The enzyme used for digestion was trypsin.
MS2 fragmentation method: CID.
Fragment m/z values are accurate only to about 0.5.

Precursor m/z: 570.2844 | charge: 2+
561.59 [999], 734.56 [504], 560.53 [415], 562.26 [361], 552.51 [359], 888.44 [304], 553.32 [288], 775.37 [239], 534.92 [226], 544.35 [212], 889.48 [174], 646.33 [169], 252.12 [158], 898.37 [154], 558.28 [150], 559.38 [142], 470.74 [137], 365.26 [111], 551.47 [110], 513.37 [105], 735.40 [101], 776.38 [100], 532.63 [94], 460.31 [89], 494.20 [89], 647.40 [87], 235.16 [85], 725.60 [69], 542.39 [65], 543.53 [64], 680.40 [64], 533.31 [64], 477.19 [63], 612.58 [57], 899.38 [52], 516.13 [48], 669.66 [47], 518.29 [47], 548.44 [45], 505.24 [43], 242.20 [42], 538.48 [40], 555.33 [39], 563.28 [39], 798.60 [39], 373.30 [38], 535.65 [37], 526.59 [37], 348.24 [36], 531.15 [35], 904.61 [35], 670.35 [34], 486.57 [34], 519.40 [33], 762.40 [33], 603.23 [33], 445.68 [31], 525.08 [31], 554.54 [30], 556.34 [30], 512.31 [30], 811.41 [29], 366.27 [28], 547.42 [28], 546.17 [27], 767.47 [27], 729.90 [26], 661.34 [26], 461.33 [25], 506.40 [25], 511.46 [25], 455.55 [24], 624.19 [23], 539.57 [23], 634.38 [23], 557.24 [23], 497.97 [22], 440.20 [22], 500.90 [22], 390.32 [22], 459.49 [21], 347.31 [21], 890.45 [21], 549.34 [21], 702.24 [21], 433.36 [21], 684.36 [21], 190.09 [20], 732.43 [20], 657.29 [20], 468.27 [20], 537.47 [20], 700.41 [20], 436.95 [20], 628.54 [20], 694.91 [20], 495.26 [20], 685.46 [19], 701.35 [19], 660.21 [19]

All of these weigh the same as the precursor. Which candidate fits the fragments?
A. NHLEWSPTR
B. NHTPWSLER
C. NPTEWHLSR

Option A.

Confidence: 99%
Ion assignments: 235.16 -> b_2-NH3 | 252.12 -> b_2 | 348.24 -> b_3-NH3 | 365.26 -> b_3 | 366.27 -> b_3 isotope | 373.30 -> y_3 | 460.31 -> y_4 | 461.33 -> y_4 isotope | 477.19 -> b_4-NH3 | 494.20 -> b_4 | 495.26 -> b_4 isotope | 513.37 -> y_8++ | 561.59 -> parent-H2O++ | 562.26 -> parent-NH3++ | 646.33 -> y_5 | 647.40 -> y_5 isotope | 680.40 -> b_5 | 775.37 -> y_6 | 776.38 -> y_6 isotope | 888.44 -> y_7 | 889.48 -> y_7 isotope